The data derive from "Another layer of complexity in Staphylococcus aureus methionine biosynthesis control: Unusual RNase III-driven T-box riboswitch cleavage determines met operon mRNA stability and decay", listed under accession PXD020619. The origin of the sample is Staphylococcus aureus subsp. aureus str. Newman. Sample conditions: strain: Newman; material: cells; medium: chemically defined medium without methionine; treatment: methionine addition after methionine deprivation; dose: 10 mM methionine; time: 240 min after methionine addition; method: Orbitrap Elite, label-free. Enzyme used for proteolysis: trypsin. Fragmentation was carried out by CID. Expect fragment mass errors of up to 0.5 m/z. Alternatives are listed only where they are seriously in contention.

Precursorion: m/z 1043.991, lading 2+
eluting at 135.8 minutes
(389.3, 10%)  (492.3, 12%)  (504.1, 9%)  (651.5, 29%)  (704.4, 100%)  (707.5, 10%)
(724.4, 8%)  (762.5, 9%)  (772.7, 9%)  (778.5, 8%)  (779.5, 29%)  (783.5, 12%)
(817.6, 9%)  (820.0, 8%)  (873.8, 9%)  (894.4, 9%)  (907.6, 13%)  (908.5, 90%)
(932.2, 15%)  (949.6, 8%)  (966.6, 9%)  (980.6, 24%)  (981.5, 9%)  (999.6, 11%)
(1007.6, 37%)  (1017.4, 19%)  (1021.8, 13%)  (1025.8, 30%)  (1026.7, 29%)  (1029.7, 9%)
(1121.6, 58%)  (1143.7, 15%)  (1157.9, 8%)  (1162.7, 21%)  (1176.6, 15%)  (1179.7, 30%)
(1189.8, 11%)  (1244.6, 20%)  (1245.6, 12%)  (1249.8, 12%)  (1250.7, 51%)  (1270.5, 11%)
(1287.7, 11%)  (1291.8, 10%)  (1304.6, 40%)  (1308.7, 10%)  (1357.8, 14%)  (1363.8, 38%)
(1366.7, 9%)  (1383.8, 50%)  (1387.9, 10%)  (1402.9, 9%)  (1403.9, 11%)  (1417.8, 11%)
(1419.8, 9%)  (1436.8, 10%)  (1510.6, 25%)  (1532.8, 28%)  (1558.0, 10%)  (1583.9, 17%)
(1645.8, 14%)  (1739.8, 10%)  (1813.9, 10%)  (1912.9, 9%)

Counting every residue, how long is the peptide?
Its length is 17 residues.

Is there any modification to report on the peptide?
No modification to report.

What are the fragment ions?
y3 at 492.3 | y5 at 704.4 | y6 at 817.6 | y9 at 1176.6 | y10 at 1304.6 | y11 at 1417.8 | y12 at 1532.8 | y13 at 1645.8 | b7 at 783.5 | b11 at 1270.5 | b12 at 1383.8 | b16 at 1912.9 | b8-NH3 at 894.4 | b12-NH3 at 1366.7

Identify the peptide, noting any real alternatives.
VNDIIDIQEDDIPDWMR
Probability: 0.99

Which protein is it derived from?
Uncharacterized protein (NWMN_0946, A0A0H3KC30), residues 284 to 300.

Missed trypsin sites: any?
Count: 0.

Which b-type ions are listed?
b7, b11, b12 and b16.